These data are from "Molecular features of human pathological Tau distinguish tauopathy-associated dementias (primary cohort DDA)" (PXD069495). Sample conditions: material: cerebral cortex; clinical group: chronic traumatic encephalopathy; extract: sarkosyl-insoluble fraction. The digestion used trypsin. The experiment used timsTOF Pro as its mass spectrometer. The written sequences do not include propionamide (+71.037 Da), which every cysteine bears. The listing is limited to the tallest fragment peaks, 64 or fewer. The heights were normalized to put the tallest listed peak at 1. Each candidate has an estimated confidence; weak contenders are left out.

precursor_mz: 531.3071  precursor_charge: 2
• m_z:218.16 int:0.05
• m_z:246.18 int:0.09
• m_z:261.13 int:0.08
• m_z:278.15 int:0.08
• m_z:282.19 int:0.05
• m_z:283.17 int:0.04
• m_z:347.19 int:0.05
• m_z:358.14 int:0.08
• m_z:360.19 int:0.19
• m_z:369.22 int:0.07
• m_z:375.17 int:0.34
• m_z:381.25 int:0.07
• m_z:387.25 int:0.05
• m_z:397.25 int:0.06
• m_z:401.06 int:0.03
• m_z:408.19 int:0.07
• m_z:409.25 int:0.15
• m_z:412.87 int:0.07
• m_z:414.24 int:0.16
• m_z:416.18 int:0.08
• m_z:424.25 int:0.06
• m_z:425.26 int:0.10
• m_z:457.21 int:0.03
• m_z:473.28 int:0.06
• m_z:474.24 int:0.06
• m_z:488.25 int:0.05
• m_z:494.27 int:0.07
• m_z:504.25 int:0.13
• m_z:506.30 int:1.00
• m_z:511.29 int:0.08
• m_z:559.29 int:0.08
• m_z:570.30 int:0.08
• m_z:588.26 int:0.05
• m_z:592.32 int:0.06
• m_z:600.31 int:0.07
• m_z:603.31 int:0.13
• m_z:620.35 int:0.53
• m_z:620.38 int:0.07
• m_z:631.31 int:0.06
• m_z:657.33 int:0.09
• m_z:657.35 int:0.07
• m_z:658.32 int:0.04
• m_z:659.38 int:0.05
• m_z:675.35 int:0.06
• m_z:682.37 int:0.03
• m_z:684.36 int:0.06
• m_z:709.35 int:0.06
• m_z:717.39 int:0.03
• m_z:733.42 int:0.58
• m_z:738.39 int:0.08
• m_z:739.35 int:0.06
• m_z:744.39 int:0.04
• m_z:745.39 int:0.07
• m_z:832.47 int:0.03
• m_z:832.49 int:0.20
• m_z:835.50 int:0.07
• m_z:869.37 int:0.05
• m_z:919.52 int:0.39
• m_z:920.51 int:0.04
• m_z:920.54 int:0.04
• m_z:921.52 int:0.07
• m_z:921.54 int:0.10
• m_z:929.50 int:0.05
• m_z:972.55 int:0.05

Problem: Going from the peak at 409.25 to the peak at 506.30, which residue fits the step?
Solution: The gap comes to 97.05. The residue that fits is proline (P), residue mass 97.05.

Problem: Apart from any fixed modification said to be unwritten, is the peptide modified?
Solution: No modifications to list.

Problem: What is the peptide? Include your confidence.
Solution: AASVLNPYVK
Confidence: 0.99

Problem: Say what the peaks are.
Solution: 506.30 is y4; 733.42 is y6; 620.35 is y5; 919.52 is y8; 375.17 is internal NPY; 832.49 is y7; 360.19 is internal PYV; 414.24 is internal SVLN; 409.25 is y3; 603.31 is y5-NH3; 246.18 is y2; 261.13 is internal PY; 424.25 is b5-H2O; 474.24 is internal NPYV; 972.55 is y9-H2O

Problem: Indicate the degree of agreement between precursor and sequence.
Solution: +7.5 ppm, based on a calculated m/z of 531.3031.

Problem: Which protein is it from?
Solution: ATP synthase peripheral stalk subunit OSCP, mitochondrial (ATP5PO, P48047), residues 75 to 84.

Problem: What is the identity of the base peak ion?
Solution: m/z: 506.30 | Ion: y4 | Description: the last 4 residues (PYVK), charge 1+

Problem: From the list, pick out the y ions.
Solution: y2, y3, y4, y5, y6, y7 and y8.